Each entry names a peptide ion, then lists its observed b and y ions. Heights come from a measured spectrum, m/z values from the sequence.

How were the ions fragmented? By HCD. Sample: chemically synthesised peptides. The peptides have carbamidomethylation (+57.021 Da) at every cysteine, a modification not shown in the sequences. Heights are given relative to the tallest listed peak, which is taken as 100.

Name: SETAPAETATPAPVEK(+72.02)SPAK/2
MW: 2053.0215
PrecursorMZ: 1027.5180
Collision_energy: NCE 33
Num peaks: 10
147.113 10 y1
217.082 27 b2
315.203 14 y3
318.130 35 b3
402.235 31 y4
602.351 19 y5
927.515 46 y8
1095.604 100 y10
1196.652 35 y11
1267.689 21 y12

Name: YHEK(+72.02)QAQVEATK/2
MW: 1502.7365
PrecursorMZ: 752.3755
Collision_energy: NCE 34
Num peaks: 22
147.113 23 y1
248.160 22 y2
301.130 100 b2
319.198 25 y3
415.196 5 b6++
430.172 36 b3
448.240 18 y4
479.225 9 b7++
528.759 4 b8++
547.309 13 y5
630.288 13 b4
670.844 28 y11++
675.367 10 y6
746.404 14 y7
758.347 10 b5
829.384 12 b6
874.463 14 y8
957.442 23 b7
1056.511 9 b8
1074.579 24 y9
1203.622 45 y10
1256.591 5 b10

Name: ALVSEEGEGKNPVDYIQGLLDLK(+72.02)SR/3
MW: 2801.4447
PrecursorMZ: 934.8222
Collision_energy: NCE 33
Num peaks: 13
175.119 100 y1
185.128 41 b2
262.151 11 y2
284.197 13 b3
371.229 10 b4
575.351 16 y4
606.299 16 b12++
690.378 16 y5
803.462 18 y6
973.568 32 y8
1101.626 18 y9
1310.659 8 b13
1425.686 10 b14

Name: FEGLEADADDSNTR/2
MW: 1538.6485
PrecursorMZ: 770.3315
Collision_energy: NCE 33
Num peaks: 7
175.119 100 y1
277.118 35 b2
334.140 48 b3
592.269 30 y5
964.397 46 y9
1093.439 44 y10
1263.545 19 y12

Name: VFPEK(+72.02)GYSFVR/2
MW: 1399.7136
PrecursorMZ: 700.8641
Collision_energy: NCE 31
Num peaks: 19
175.119 10 y1
247.144 12 b2
274.187 3 y2
337.181 1 b5++
421.256 3 y3
464.748 5 y7++
508.288 9 y4
529.269 3 y8++
577.796 100 y9++
651.330 6 y10++
671.351 5 y5
673.356 1 b5
728.373 39 y6
928.489 37 y7
1057.531 17 y8
1127.541 1 b9
1154.584 58 y9
1226.609 1 b10
1301.652 1 y10

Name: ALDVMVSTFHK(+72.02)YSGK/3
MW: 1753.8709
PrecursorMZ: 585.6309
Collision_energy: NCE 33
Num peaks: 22
147.113 22 y1
185.128 58 b2
204.134 16 y2
291.166 23 y3
300.155 58 b3
396.206 4 y6++
399.224 6 b4
454.230 23 y4
469.740 8 y7++
520.264 5 y8++
563.780 37 y9++
613.314 42 y10++
654.346 31 y5
678.834 34 y11++
728.369 16 y12++
785.882 16 y13++
791.405 38 y6
938.473 25 y7
1039.521 35 y8
1126.553 100 y9
1225.621 38 y10
1356.662 15 y11

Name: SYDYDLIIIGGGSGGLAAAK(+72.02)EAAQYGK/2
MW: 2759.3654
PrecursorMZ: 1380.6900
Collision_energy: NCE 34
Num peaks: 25
147.113 12 y1
204.134 35 y2
251.103 58 b2
366.130 66 b3
367.198 75 y3
495.256 24 y4
566.293 48 y5
637.330 65 y6
644.220 58 b5
757.304 100 b6
766.373 76 y7
870.388 67 b7
966.489 66 y8
983.472 17 b8
1037.526 56 y9
1108.563 40 y10
1179.600 39 y11
1292.684 15 y12
1349.706 17 y13
1406.727 24 y14
1550.781 19 y16
1607.802 20 y17
1664.824 85 y18
1777.908 22 y19
1890.992 16 y20

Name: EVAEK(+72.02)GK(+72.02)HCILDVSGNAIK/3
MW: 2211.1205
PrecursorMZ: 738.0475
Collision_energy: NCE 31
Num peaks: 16
147.113 100 y1
229.118 24 b2
260.197 24 y2
300.155 9 b3
502.298 4 y5
589.330 22 y6
686.336 8 b6
688.399 30 y7
763.903 2 y13++
792.414 4 y14++
803.426 30 y8
886.452 18 b7
892.472 6 y15++
916.510 24 y9
941.454 8 b16++
1029.594 1 y10

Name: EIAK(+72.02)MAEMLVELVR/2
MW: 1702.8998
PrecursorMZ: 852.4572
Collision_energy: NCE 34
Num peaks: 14
175.119 26 y1
243.134 20 b2
274.187 9 y2
387.271 15 y3
514.287 5 b4
516.314 16 y4
615.382 15 y5
728.466 18 y6
859.507 34 y7
988.550 30 y8
1059.587 79 y9
1190.627 100 y10
1390.743 15 y11
1461.780 23 y12

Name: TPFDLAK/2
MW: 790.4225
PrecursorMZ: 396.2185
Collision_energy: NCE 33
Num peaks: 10
147.113 66 y1
199.108 13 b2
218.150 47 y2
331.234 41 y3
345.695 66 y6++
346.176 2 b3
446.261 46 y4
461.203 8 b4
593.329 100 y5
690.382 25 y6

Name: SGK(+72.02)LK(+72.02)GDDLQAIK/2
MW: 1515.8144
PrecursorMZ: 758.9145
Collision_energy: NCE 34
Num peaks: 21
145.061 2 b2
147.113 8 y1
260.197 6 y2
331.234 11 y3
345.177 100 b3
458.261 11 b4
459.293 6 y4
530.288 2 y9++
572.377 9 y5
586.830 1 y10++
658.377 4 b5
686.888 1 y11++
687.404 7 y6
802.430 5 y7
830.425 1 b7
859.452 52 y8
945.452 1 b8
1059.568 41 y9
1172.652 24 y10
1257.632 1 b11
1372.768 1 y11

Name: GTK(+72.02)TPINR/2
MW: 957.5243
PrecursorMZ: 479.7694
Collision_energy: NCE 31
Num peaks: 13
159.076 12 b2
175.119 12 y1
250.153 5 y4++
289.162 6 y2
300.677 1 y5++
359.193 8 b3
400.735 4 y6++
402.246 4 y3
451.259 3 y7++
460.240 6 b4
499.299 100 y4
600.346 60 y5
800.462 21 y6

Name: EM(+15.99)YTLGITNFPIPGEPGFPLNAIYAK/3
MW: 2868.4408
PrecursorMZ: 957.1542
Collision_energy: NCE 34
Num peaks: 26
147.113 9 y1
218.150 13 y2
277.085 11 b2
381.213 21 y3
440.149 7 b3
445.261 4 y8++
494.297 9 y4
541.196 6 b4
565.334 6 y5
595.832 17 y11++
654.280 3 b5
679.377 8 y6
711.302 14 b6
737.390 16 y14++
792.461 6 y7
824.386 11 b7
889.514 81 y8
925.434 5 b8
1036.583 8 y9
1039.476 6 b9
1093.604 17 y10
1186.545 12 b10
1190.657 100 y11
1376.721 9 y13
1473.774 52 y14
1586.858 3 y15